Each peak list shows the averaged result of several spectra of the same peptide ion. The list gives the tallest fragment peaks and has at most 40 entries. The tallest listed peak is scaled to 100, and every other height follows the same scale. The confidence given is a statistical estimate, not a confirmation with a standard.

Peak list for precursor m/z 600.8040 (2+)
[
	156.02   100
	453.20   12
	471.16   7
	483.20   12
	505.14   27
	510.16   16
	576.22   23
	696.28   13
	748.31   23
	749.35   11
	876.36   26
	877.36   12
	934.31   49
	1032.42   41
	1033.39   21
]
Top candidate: APVGGATAAVYSH - almost certain
Modifications: none
Elemental formula: C53H81N15O17
Calculated mass: 1199.5935 Da
Intensity explained: 79%
Bond coverage: 6 of 12
Explained peaks: 156.02 y1; 453.20 b6; 505.14 y4; 576.22 y5; 696.28 b9; 748.31 y7; 749.35 y7+i; 876.36 y9; 877.36 y9+i; 1032.42 y11; 1033.39 y11+i

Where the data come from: The sample material stems from Zea mays. Fragmentation = HCD. Fragment masses are of low resolution, good to about 0.5 m/z.